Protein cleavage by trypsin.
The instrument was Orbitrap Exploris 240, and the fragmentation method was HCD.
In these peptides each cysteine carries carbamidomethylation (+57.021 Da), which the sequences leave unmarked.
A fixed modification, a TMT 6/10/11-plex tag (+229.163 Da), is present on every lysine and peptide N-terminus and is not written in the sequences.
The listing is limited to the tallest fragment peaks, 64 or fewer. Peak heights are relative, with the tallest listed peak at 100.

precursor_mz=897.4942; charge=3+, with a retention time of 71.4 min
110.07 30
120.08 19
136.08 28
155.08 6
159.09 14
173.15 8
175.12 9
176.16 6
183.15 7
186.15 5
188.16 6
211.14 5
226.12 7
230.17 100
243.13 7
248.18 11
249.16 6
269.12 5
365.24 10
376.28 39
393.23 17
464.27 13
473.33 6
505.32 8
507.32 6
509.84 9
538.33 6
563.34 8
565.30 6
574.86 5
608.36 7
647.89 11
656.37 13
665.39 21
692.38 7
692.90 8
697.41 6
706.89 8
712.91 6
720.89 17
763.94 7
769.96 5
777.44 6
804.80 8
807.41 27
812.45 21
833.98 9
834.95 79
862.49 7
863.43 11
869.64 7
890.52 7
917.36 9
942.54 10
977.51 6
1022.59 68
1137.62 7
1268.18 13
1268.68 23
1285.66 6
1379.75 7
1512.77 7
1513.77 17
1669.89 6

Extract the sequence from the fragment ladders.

In neutral form, the 3+ precursor at m/z 897.4942 has a mass of 2689.461 Da.

y-ion ladder, read starting at the C-terminus, from H2O plus a proton (19.018):
y1 376.28: +357.26 = K(+229.16)
y2 507.32: +131.04 = M
y3 608.36: +101.04 = T
y4 665.39: +57.03 = G
y5 812.45: +147.06 = F
y7 1022.59: +210.14 = a gap consistent with L/I + P
y8 1137.62: +115.03 = D
y10 1379.75: +242.13 = a gap consistent with E + L/I
Whole peptide (MH+) minus the last y ion: 1310.72 = a gap of unknown composition

We read the b series from the N-terminus, starting from a proton (1.007):
b1 393.23: +392.22 = Y with the terminal +229.16
b2 464.27: +71.04 = A
b3 563.34: +99.07 = V
b4 692.38: +129.04 = E
b5 807.41: +115.03 = D

From b 807.41, y 1379.75 and the neutral mass: 504.32 = a gap consistent with F + K(+229.16)

From these steps alone: YAVED(504.32 Da)(242.13 Da)D(210.14 Da)FGTMK.

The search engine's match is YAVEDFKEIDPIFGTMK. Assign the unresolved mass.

FK(tmt) weighs 504.326, for the gap of 504.32.
EI weighs 242.127, for the gap of 242.13.
PI weighs 210.137, for the gap of 210.14.
The whole peptide comes to 2689.465 Da, against 2689.461 measured.

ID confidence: high, 99%
Peak assignments:
- 120.08: imm(F)
- 136.08: imm(Y)
- 183.15: internal-PI-CO
- 211.14: internal-PI
- 230.17: tag ion
- 243.13: internal-EI
- 365.24: a1+
- 376.28: y1+
- 393.23: b1+
- 464.27: b2+
- 507.32: y2+
- 563.34: b3+
- 608.36: y3+
- 656.37: b7++
- 665.39: y4+
- 692.38: b4+
- 720.89: b8++
- 777.44: b9++
- 807.41: b5+
- 812.45: y5+
- 834.95: b10++
- 942.54: y12++
- 1022.59: y7+
- 1137.62: y8+
- 1379.75: y10+